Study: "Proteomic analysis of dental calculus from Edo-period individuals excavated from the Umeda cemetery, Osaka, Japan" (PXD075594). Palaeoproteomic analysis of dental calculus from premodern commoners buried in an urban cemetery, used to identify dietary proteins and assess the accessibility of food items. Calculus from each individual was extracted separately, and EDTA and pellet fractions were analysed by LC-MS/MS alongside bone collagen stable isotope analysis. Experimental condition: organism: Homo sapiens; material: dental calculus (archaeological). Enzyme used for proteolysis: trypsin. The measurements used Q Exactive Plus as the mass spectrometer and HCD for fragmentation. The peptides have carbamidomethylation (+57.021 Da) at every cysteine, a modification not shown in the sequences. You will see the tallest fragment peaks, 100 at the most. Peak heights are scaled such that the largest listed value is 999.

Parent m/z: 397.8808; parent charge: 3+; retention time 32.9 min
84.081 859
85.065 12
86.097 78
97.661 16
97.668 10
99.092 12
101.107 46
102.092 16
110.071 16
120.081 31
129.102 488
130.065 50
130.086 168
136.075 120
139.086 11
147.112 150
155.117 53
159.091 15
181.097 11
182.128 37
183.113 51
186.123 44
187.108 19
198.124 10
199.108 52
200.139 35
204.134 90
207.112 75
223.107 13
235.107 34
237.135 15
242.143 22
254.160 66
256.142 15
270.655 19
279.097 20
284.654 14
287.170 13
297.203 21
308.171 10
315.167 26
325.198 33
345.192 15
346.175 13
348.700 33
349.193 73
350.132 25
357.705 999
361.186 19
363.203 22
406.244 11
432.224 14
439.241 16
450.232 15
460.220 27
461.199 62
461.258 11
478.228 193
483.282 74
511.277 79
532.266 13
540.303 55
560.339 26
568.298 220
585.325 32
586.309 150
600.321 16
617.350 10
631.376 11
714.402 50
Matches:
1. KAYDPRAWGK (prob. 0.99)
Modifications: none; Cleavages seen: 7 of 9; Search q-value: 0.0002; Stretches of unproven order: R6-W8
Identified fragments: Imm-K-17 84.08 | a_1 101.11 | y_1-18 129.10 | y_1-17 130.09 | Imm-Y 136.08 | y_1 147.11 | Imm-W 159.09 | b_2-18 182.13 | b_2-17 183.11 | y_2-18 186.12 | y_2-17 187.11 | b_2 200.14 | y_2 204.13 | int(AY-28) 207.11 | int(AY) 235.11 | int(PR) 254.16 | int(YD) 279.10 | int(PRA) 325.20 | b_3-18 345.19 | b_3-17 346.18 | y_6-17(2+) 349.19 | int(AYD) 350.13 | y_6(2+) 357.71 | b_3 363.20 | a_4 450.23 | b_4-18 460.22 | b_4-17 461.20 | b_4 478.23 | int(PRAW) 511.28 | y_9(2+) 532.27 | int(PRAWG) 568.30 | y_5-17 600.32 | y_5 617.35 | y_6 714.40